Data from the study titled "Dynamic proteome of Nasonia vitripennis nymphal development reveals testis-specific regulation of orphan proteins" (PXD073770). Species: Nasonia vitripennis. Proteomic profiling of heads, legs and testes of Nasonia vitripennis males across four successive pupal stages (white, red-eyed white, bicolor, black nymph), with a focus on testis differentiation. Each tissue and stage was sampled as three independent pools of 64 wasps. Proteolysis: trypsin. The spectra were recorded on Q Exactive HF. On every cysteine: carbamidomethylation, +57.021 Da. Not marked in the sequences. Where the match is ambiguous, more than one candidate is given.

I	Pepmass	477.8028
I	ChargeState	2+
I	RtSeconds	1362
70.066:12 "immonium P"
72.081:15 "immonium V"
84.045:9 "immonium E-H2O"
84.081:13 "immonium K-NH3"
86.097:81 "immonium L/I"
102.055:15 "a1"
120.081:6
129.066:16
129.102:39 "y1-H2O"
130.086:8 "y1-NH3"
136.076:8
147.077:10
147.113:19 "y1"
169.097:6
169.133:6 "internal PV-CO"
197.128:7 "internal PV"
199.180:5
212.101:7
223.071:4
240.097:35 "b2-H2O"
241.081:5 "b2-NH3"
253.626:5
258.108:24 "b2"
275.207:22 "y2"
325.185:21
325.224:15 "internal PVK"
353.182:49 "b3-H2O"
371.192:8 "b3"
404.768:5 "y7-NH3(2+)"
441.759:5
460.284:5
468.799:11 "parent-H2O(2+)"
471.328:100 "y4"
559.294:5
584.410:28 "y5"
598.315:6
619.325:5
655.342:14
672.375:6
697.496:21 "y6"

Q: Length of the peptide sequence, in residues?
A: It contains 8 residues.

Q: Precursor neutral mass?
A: Evaluating 2 × (m/z − 1.00728) gives 953.591 Da.

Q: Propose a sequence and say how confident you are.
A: EQIIPVKK
Assignment confidence: confident

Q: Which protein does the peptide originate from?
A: Phosrestin-1 (A0A7M7GE38), residues 91 to 98.

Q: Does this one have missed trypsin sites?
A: 1, namely after K7.